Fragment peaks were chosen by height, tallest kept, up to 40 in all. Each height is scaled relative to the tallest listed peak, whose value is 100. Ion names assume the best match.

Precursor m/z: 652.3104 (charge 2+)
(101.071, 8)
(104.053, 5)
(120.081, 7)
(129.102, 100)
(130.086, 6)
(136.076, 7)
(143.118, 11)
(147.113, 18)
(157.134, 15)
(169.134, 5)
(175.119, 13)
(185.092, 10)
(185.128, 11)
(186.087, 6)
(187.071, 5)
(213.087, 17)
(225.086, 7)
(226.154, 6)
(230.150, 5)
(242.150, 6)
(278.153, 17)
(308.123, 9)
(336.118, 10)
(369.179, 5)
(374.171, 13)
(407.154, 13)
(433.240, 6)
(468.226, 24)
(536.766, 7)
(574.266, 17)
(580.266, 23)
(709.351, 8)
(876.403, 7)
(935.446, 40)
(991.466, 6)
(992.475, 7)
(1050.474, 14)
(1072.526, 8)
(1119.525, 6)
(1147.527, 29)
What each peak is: y1 +K at 147.113, y4 +GQT at 433.240, y6 +FE at 709.351, y8 +PE at 935.446, y8^2+ at 468.226, y9 +D at 1050.474, y10 +P at 1147.527, y10^2+ at 574.266, b3 +[Carbamidomethyl]-VPD at 369.179, y1-17 at 130.086, y2-18 at 230.150, a1 at 129.102, a2 at 226.154, PD-28 internal at 185.092, GQ internal at 186.087, EG internal at 187.071, PD internal at 213.087, PEF internal at 374.171, immonium Q at 101.071, immonium F at 120.081
Candidates, best first:
1) [Carbamidomethyl]-VPDPEFEGQTK - high
Modified residues: carbamidomethylation on the N-terminus | Chemical formula: C57H86N14O21 | Theoretical neutral mass: 1302.6092 Da | Cleavages seen: 6 of 10 | Measured neutral mass: 1302.606 Da

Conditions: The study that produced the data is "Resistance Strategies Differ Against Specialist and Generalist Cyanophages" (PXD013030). Sample details: organism: Synechococcus; treatment: cyanophage infection. The digestion used trypsin. The mass spectrometer used was Q Exactive, with HCD as the fragmentation method.